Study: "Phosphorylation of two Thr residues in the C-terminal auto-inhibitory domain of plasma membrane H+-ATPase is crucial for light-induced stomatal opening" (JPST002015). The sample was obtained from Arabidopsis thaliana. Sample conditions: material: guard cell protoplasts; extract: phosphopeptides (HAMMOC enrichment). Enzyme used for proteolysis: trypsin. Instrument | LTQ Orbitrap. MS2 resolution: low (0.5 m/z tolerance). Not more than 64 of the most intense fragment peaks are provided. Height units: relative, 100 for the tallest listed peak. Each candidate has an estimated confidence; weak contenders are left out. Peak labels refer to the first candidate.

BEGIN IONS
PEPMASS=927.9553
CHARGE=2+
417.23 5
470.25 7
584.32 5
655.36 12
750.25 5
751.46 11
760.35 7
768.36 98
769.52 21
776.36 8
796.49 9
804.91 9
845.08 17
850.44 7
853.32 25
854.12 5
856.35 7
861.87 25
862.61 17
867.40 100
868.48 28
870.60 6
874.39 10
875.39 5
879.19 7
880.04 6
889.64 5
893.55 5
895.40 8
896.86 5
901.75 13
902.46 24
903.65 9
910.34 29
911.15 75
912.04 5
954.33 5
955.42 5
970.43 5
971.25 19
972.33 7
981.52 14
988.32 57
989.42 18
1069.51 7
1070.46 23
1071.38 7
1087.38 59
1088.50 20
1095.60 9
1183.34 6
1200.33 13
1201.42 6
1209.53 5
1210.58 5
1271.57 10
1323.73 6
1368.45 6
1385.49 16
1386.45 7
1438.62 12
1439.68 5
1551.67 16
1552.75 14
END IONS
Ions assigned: 417.23 [y4] | 470.25 [b4] | 584.32 [b5] | 655.36 [b6] | 750.25 [b7-H2O] | 751.46 [b7-NH3] | 760.35 [y7] | 768.36 [b7] | 769.52 [b7 M+1] | 804.91 [b15++] | 850.44 [b8-NH3] | 856.35 [y8-H2O] | 861.87 [b16++] | 867.40 [b8] | 868.48 [b8 M+1] | 874.39 [y8] | 875.39 [y8 M+1] | 970.43 [y9-H2O] | 971.25 [y9-NH3] | 972.33 [y9-NH3 M+1] | 981.52 [b9] | 988.32 [y9] | 989.42 [y9 M+1] | 1069.51 [y10-H2O] | 1070.46 [y10-NH3] | 1071.38 [y10-NH3 M+1] | 1087.38 [y10] | 1088.50 [y10 M+1] | 1095.60 [b10] | 1200.33 [y11] | 1201.42 [y11 M+1] | 1209.53 [b11] | 1210.58 [b11 M+1] | 1271.57 [y12] | 1323.73 [b12] | 1368.45 [y13-NH3] | 1385.49 [y13] | 1386.45 [y13 M+1] | 1438.62 [b13] | 1439.68 [b13 M+1] | 1551.67 [b14] | 1552.75 [b14 M+1]
Best match: KNNINAIVNNNNDLGNN
Estimated confidence: secure, 99%
Chemical formula: C74H123N27O29
Monoisotopic mass: 1853.8980 Da
Precursor mass error: -1.1 ppm